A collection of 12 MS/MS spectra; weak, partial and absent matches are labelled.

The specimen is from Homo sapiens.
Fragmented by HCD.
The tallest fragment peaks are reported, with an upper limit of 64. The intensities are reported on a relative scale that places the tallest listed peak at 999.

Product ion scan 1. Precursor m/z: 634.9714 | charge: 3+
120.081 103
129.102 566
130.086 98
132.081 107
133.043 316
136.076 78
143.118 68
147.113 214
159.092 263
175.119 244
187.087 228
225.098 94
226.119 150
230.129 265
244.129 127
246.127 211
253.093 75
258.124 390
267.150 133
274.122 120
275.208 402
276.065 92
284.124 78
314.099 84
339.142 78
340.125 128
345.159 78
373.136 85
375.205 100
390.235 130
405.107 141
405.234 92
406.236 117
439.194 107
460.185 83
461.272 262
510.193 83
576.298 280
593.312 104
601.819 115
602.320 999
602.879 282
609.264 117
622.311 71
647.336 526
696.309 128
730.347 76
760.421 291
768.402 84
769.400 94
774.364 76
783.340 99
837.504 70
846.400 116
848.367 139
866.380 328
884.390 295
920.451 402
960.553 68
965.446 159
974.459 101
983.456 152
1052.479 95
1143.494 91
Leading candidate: AWVSHDSTVC(cam)LADADKK [near certain, 99%]
Peak identities: 129.102 is y1-H2O | 647.336 is y6 | 275.208 is y2 | 920.451 is y8 | 258.124 is b2 | 866.380 is b8-H2O | 133.043 is imm(C(cam)) | 884.390 is b8 | 760.421 is y7 | 576.298 is y5 | 230.129 is a2 | 159.092 is imm(W) | 461.272 is y4 | 147.113 is y1 | 246.127 is int C(cam)L-CO | 965.446 is b9-H2O | 983.456 is b9 | 390.235 is y3 | 340.125 is int SHD | 696.309 is b6 | 244.129 is int DK | 274.122 is int C(cam)L | 439.194 is int VSHD | 783.340 is b7 | 130.086 is y1-NH3 | 225.098 is int SH | 1143.494 is b10 | 373.136 is int ADAD | 460.185 is int C(cam)LAD | 345.159 is int C(cam)LA | 730.347 is y13^2 | 253.093 is int HD

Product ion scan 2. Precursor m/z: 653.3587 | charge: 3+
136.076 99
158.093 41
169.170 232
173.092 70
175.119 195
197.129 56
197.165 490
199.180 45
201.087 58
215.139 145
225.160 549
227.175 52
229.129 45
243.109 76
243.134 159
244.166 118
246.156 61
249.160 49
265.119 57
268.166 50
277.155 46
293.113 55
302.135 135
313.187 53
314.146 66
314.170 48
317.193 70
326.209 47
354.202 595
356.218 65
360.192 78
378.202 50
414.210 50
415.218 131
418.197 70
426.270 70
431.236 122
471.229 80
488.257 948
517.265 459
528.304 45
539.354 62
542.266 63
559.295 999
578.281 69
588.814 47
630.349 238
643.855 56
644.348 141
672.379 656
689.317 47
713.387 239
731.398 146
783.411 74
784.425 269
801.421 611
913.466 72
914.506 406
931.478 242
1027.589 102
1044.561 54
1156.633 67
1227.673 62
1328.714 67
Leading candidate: (ac)-VIEYLAAEILELAGNAAR [near certain, 99%]
Peak identities: 559.295 is y6 | 488.257 is y5 | 672.379 is y7 | 801.421 is y8 | 914.506 is y9 | 784.425 is b7-H2O | 931.478 is b8 | 713.387 is b6-H2O | 175.119 is y1 | 243.134 is int IE | 731.398 is b6 | 215.139 is int IE-CO | 431.236 is y4 | 1027.589 is y10 | 136.076 is imm(Y) | 471.229 is y5-NH3 | 243.109 is int AGN | 783.411 is y8-H2O | 913.466 is b8-H2O | 317.193 is y3 | 173.092 is int AE-CO | 1156.633 is y11 | 314.146 is int AGNA | 356.218 is a3 | 542.266 is y6-NH3 | 1227.673 is y12 | 246.156 is y2 | 201.087 is int AE | 265.119 is int EY-CO | 293.113 is int EY | 1044.561 is b9 | 227.175 is a2 | 414.210 is y4-NH3 | 249.160 is int YL-CO | 314.170 is int AEI | 277.155 is int YL | 229.129 is y2-NH3 | 158.093 is y1-NH3

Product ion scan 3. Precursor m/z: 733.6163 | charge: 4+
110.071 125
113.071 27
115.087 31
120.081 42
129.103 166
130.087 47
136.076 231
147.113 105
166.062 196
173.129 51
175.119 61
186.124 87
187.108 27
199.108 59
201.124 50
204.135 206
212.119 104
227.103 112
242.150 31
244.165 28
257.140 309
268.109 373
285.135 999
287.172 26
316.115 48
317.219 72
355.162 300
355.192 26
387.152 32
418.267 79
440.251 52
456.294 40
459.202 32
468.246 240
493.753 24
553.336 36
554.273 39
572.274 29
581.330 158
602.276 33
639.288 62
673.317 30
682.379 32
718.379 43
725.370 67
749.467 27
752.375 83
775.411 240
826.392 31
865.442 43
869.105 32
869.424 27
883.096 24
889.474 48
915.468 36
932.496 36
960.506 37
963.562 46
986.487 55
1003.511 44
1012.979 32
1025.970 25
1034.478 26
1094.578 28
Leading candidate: FHPEQLITGKEDAAN(deam)NYARGHYTIGK [toss-up, 45%]; FHPEQLITGKEDAANN(deam)YARGHYTIGK [long shot, 30%]; FHPEQLITGKEDAANNYAR(cit)GHYTIGK [long shot, 15%]
These differ only in where the modification sits.
Peak identities, taking the likeliest candidate: 285.135 is b2 | 257.140 is a2 | 355.162 is int PEQ | 468.246 is int PEQL | 775.411 is y7 | 136.076 is imm(Y) | 204.135 is y2 | 129.103 is y1-H2O | 581.330 is y5 | 110.071 is imm(H) | 227.103 is int PE | 147.113 is y1 | 186.124 is y2-H2O | 752.375 is b6 | 418.267 is y4 | 317.219 is y3 | 639.288 is b5 | 199.108 is int PE-CO | 201.124 is y4-NH3^2 | 316.115 is int EDA | 130.087 is y1-NH3 | 120.081 is imm(F) | 459.202 is int GHYT | 682.379 is int PEQLIT | 387.152 is int EDAA | 826.392 is y15^2 | 242.150 is int QL | 187.108 is y2-NH3 | 287.172 is int TGK

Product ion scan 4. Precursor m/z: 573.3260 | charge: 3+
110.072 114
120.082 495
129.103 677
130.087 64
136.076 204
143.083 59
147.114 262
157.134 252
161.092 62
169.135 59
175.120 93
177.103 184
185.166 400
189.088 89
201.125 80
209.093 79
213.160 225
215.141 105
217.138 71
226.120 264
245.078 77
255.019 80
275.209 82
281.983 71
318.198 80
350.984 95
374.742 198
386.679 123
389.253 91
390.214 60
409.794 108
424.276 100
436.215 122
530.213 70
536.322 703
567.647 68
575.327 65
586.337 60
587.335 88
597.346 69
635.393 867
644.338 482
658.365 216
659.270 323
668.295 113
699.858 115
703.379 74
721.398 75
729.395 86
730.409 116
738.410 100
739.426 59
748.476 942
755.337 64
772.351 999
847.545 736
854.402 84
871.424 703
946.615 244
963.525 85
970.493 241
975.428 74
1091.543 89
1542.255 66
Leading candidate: NKDEDGLVVLVFNKK [near certain, 99%]
Peak identities: 772.351 is b7 | 748.476 is y6 | 635.393 is y5 | 847.545 is y7 | 871.424 is b8 | 536.322 is y4 | 129.103 is y1-H2O | 120.082 is imm(F) | 185.166 is int LV-CO | 659.270 is b6 | 226.120 is b2-NH3 | 147.114 is y1 | 946.615 is y8 | 970.493 is b9 | 213.160 is int LV | 374.742 is y6^2 | 386.679 is b7^2 | 436.215 is b8^2 | 424.276 is y7^2 | 738.410 is y13^2 | 389.253 is y3 | 854.402 is b8-NH3 | 275.209 is y2 | 318.198 is y5^2 | 245.078 is int DE | 567.647 is parent-NH3^3 | 130.087 is y1-NH3 | 390.214 is int FNK

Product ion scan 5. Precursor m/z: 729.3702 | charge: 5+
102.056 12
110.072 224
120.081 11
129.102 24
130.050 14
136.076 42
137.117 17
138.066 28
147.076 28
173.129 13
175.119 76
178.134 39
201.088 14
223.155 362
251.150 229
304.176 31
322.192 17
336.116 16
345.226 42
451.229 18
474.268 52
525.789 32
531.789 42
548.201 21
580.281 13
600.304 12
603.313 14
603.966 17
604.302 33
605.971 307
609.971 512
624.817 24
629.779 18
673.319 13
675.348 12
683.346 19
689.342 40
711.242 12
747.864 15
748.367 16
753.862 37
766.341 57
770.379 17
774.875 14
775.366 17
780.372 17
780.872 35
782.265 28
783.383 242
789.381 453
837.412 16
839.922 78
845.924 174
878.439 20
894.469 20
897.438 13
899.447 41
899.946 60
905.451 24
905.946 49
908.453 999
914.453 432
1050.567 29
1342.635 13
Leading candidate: EEKMELQEIQLKEAKHIAEEADRKYEEVAR [very likely, 90%]
Peak identities: 908.453 is y15^2 | 223.155 is int HI-CO | 605.971 is y15^3 | 783.383 is y13^2 | 251.150 is int HI | 110.072 is imm(H) | 839.922 is y14^2 | 175.119 is y1 | 899.946 is y15-NH3^2 | 474.268 is y4 | 345.226 is y3 | 136.076 is imm(Y) | 899.447 is y15-H2O^2 | 525.789 is y8^2 | 1050.567 is y8 | 894.469 is y7 | 683.346 is y11^2 | 451.229 is int HIAE | 748.367 is y6-H2O | 747.864 is y12^2 | 774.875 is y13-NH3^2 | 201.088 is int EA | 603.313 is y5 | 102.056 is a1

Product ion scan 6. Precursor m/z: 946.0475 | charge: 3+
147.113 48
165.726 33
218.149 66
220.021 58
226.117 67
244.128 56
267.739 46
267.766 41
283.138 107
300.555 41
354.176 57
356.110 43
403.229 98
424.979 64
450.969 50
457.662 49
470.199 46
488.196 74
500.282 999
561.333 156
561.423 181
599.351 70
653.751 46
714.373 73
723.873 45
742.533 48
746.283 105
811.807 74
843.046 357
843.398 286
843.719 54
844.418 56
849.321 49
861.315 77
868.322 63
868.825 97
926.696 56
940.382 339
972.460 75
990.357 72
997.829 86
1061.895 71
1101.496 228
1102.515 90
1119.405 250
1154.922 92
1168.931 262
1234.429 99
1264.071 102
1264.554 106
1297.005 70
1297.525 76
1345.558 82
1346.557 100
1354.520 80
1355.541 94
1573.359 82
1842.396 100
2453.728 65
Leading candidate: KDEDEEDEEDKEEDEEEDVPGQAK [near certain, 99%]
Peak identities: 500.282 is y5 | 940.382 is parent-NH3^3 | 1168.931 is b19^2 | 1119.405 is b9 | 1101.496 is y10 | 283.138 is int PGQ | 746.283 is b6 | 1346.557 is y12 M+1 | 1234.429 is b10 | 403.229 is y4 | 868.825 is b14^2 M+1 | 1345.558 is y12 | 1354.520 is y23^2 | 861.315 is b7 | 972.460 is y9 | 488.196 is b4 | 714.373 is y7 | 990.357 is b8 | 1061.895 is b17^2 | 1297.005 is y22^2 | 599.351 is y6 | 226.117 is b2-H2O | 218.149 is y2 | 868.322 is b14^2 | 354.176 is int PGQA | 244.128 is b2 | 147.113 is y1

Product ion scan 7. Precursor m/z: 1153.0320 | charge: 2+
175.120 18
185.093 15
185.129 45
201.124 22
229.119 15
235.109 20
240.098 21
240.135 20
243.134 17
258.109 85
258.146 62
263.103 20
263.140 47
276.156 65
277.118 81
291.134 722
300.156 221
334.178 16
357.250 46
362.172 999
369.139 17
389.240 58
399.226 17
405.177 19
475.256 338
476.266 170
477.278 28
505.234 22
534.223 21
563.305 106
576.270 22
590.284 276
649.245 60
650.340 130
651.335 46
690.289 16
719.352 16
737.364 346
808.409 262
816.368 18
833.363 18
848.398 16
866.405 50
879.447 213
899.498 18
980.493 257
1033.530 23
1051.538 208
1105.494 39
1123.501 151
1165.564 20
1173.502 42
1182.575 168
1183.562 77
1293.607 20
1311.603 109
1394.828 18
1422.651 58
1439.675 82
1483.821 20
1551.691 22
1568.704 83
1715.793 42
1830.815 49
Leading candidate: (ac)-YVALDFENEMATAASSSSLEK [near certain, 98%]
Peak identities: 737.364 is y7 | 808.409 is y8 | 980.493 is y10 | 300.156 is int ALD | 879.447 is y9 | 1051.538 is y11 | 476.266 is y4 | 1182.575 is y12 | 1123.501 is b9 | 650.340 is y6 | 1311.603 is y13 | 563.305 is y5 | 1568.704 is b14 | 276.156 is y2 | 258.146 is y2-H2O | 389.240 is y3 | 1105.494 is b9-H2O | 1033.530 is y11-H2O | 505.234 is int LDFE | 1551.691 is b14-NH3 | 1293.607 is y13-H2O | 1165.564 is y12-NH3 | 399.226 is int VALD | 719.352 is y7-H2O

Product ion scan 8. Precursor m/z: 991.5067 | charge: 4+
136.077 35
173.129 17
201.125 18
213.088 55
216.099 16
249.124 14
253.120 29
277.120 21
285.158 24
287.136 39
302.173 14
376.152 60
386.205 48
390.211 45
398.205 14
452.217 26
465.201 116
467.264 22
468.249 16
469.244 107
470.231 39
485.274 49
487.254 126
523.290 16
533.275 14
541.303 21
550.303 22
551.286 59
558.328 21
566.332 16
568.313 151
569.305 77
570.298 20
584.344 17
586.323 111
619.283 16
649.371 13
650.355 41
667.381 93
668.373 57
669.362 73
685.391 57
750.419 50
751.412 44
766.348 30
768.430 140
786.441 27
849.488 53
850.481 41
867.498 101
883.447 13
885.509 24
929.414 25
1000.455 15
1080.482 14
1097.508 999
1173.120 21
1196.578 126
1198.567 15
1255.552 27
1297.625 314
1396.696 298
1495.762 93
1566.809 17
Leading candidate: SSMVLTKMKEIAEAYLGKTVTN(deam)AVVTVPAYFNDSQR [toss-up, 45%]; SSMVLTKMKEIAEAYLGKTVTNAVVTVPAYFNDSQR selected as M+1 [toss-up, 40%]
Either deamidation, or the instrument picked a heavier isotope.
Peak identities, taking the likeliest candidate: 1097.508 is y9 | 1297.625 is y11 | 1396.696 is y12 | 1196.578 is y10 | 1495.762 is y13 | 390.211 is y3 | 136.077 is imm(Y) | 766.348 is y6 | 253.120 is y4^2 | 929.414 is y7 | 201.125 is int TV | 1566.809 is y14 | 173.129 is int TV-CO | 216.099 is int SQ | 619.283 is y5 | 1000.455 is y8 | 1080.482 is y9-NH3 | 302.173 is int TVT

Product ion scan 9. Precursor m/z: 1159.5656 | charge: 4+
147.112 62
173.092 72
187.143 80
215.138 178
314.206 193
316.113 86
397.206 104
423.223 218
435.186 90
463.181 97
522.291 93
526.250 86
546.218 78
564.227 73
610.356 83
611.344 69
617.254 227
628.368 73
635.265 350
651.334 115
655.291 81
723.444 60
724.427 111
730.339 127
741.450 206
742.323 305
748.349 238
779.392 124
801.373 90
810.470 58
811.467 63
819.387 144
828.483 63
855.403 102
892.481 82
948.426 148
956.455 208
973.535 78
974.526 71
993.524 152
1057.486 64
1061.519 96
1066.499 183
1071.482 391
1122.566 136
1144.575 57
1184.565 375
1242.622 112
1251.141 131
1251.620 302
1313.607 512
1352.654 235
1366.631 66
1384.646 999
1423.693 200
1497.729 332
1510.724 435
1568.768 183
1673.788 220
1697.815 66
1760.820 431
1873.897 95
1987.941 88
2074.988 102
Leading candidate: (ac)-NFSVFYYEILNSPEKAC(cam)SLAKTAFDEAIAELDTLSEESYK [very likely, 90%]
Peak identities: 1384.646 is y12 | 1313.607 is y11 | 1071.482 is y9 | 1184.565 is y10 | 1497.729 is y13 | 742.323 is y6 | 956.455 is y8 | 1066.499 is y19^2 | 1568.768 is y14 | 397.206 is y3 | 855.403 is y7 | 463.181 is int AFDE | 1873.897 is b15 | 435.186 is int TAFD | 316.113 is int DEA | 526.250 is y4 | 655.291 is y5 | 1366.631 is y12-H2O | 1697.815 is y15 | 1057.486 is y19-H2O^2 | 147.112 is y1

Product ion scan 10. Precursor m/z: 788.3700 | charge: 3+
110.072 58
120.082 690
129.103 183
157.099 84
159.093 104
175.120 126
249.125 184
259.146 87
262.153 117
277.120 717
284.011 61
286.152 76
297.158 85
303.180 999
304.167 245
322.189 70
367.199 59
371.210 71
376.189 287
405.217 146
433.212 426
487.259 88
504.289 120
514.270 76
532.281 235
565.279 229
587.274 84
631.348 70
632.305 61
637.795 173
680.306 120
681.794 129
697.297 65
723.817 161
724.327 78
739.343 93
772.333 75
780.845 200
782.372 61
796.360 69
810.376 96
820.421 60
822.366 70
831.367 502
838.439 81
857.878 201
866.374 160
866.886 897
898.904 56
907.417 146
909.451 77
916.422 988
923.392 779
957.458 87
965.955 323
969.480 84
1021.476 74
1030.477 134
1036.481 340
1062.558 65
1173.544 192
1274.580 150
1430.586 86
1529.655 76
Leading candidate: GVFEVVATNGDTHLGGEDFDQR [near certain, 99%]
Peak identities: 303.180 is y2 | 916.422 is y17^2 | 866.886 is y16^2 | 923.392 is y8 | 277.120 is int FE | 120.082 is imm(F) | 831.367 is y15^2 | 433.212 is b4 | 1036.481 is y9 | 965.955 is y18^2 | 376.189 is int VFE | 304.167 is b3 | 532.281 is b5 | 565.279 is y4 | 857.878 is y16-H2O^2 | 780.845 is y14^2 | 1173.544 is y10 | 249.125 is int FE-CO | 129.103 is a2 | 637.795 is y11^2 | 723.817 is y13^2 | 866.374 is y7 | 1274.580 is y11 | 405.217 is a4 | 907.417 is y17-H2O^2 | 1030.477 is y19^2 | 175.120 is y1 | 504.289 is a5 | 680.306 is y5 | 587.274 is y10^2 | 157.099 is b2 | 514.270 is b5-H2O | 286.152 is y2-NH3 | 772.333 is y14-NH3^2 | 1021.476 is y19-H2O^2 | 631.348 is b6 | 822.366 is y15-H2O^2 | 782.372 is parent-H2O^3 | 110.072 is imm(H)

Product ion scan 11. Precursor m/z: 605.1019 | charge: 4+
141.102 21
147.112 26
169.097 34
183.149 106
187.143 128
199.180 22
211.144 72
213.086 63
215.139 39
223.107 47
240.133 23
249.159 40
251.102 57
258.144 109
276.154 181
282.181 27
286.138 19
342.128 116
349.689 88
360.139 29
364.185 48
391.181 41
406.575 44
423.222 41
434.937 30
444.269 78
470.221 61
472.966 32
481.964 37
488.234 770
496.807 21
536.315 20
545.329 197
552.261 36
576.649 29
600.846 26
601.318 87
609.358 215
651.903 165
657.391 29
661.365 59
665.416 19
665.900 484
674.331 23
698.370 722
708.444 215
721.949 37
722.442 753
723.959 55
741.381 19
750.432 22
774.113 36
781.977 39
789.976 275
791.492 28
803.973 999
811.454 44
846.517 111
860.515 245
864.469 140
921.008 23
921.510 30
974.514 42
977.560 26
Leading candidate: PAILRPGRLDQLIYIPLPDEK [near certain, 99%]
Peak identities: 803.973 is b14^2 | 488.234 is y4 | 722.442 is b13^2 | 698.370 is y6 | 665.900 is b12^2 | 860.515 is b15^2 | 609.358 is b11^2 | 545.329 is b10^2 | 276.154 is y2 | 342.128 is int PDE | 258.144 is y2-H2O | 183.149 is int IP-CO | 349.689 is y6^2 | 601.318 is y5 | 444.269 is b12^3 | 211.144 is int IP | 213.086 is int PD | 470.221 is y4-H2O | 811.454 is y7 | 406.575 is b11^3 | 974.514 is y8 | 423.222 is int PLPD | 391.181 is y3 | 481.964 is b13^3 | 552.261 is int PLPDE | 774.113 is y20^3 | 169.097 is b2 | 657.391 is b12-NH3^2 | 282.181 is b3 | 600.846 is y10^2 | 147.112 is y1 | 750.432 is y19^3 | 141.102 is a2 | 536.315 is b14^3

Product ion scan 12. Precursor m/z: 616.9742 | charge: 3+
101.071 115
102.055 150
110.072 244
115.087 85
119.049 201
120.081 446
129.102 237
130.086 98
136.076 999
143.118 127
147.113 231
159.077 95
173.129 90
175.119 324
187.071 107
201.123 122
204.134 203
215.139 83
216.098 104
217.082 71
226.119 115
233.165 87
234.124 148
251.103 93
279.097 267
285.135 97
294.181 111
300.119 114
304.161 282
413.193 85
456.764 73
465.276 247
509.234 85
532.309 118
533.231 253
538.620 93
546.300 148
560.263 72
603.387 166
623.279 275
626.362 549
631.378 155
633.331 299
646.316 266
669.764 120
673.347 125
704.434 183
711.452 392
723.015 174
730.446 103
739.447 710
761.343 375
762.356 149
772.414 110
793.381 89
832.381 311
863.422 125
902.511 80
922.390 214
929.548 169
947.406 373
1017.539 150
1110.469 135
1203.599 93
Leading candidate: RIIEGGIYDADLNDER [near certain, 99%]
Peak identities: 136.076 is imm(Y) | 739.447 is b7 | 626.362 is b6 | 711.452 is a7 | 761.343 is y6 | 947.406 is y8 | 175.119 is y1 | 832.381 is y7 | 304.161 is y2 | 646.316 is y5 | 533.231 is y4 | 1017.539 is b9 | 102.055 is imm(E) | 1110.469 is y9 | 1203.599 is b11 | 902.511 is b8